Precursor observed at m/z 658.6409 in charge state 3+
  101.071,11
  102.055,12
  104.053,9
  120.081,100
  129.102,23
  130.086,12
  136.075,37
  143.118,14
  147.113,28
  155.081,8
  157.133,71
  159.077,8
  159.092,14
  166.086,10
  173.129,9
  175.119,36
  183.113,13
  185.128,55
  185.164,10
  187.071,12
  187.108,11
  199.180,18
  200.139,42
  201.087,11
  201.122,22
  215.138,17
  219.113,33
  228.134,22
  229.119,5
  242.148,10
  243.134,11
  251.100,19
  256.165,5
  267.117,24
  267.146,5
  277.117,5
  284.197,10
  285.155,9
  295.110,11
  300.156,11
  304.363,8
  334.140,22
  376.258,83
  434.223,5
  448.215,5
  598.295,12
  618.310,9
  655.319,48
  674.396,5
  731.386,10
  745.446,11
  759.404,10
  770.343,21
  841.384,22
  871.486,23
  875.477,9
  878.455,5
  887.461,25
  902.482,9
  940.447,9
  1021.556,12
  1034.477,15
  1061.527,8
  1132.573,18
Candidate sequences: {"NIGFMLQDDVADGPYYR": "99%"}
Precursor error: +1.0 ppm | Share of listed intensity explained: 32% | Backbone bonds with an ion: 8 of 16 | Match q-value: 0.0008 | Residues whose order the peaks leave open: N1-I2, F4-D9, P14-Y16
Annotated peaks: Imm-Q (101.071), Imm-M (104.053), Imm-F (120.081), Imm-Y (136.075), y1 (175.119), a2 (200.139), b2 (228.134), b3-H2O (267.146), b3 (285.155), y4 (598.295), y5 (655.319), y6 (770.343), y7 (841.384), y8 (940.447)

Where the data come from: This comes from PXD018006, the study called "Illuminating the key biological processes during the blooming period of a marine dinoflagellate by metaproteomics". The sample under study is from Prorocentrum donghaiense. Conditions of this sample: material: cells (field phytoplankton); setting: coastal sea, dinoflagellate bloom area; extract: tryptic peptides, high-pH reversed-phase fraction. Proteolysis: trypsin. Measured on Q Exactive HF (HCD).